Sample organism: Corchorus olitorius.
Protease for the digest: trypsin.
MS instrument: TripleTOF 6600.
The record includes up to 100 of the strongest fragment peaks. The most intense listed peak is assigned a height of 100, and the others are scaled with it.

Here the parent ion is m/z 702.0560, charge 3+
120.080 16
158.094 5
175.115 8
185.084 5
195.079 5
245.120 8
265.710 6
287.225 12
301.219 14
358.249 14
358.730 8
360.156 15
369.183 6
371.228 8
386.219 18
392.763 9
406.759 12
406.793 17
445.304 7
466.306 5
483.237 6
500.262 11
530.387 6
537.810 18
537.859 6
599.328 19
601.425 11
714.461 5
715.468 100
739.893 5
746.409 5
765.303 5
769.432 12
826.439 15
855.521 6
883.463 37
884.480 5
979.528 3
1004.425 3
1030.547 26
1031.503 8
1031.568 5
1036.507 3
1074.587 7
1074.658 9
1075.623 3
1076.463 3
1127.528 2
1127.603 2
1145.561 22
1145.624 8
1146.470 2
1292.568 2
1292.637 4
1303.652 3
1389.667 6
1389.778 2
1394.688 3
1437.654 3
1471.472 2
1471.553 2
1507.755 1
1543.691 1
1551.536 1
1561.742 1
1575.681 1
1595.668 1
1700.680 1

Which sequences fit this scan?
[+144.1021]-K[+144.1021]LANPFDFGGGLVNPNR [almost certain, 99%]

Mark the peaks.
F immonium 120.080; y1-NH3 158.094; y1 175.115; b3++ 301.219; b4++ 358.249; int PFD 360.156; y3-NH3 369.183; y3 386.219; b5++ 406.759; y4-NH3 483.237; y4 500.262; b2 530.387; b7++ 537.810; y5 599.328; b3 601.425; b4 715.468; y7 769.432; y8 826.439; y9 883.463; y9 M+1 884.480; y10 1030.547; b7 1074.587; y11-H2O 1127.528; y11 1145.561; y12 1292.637; y13 1389.667

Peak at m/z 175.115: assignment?
The signal at m/z 175.115 corresponds to y1, namely the last residue (R), charge 1+.

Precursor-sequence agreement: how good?
m/z (calc) = 702.0562; error = -0.3 ppm.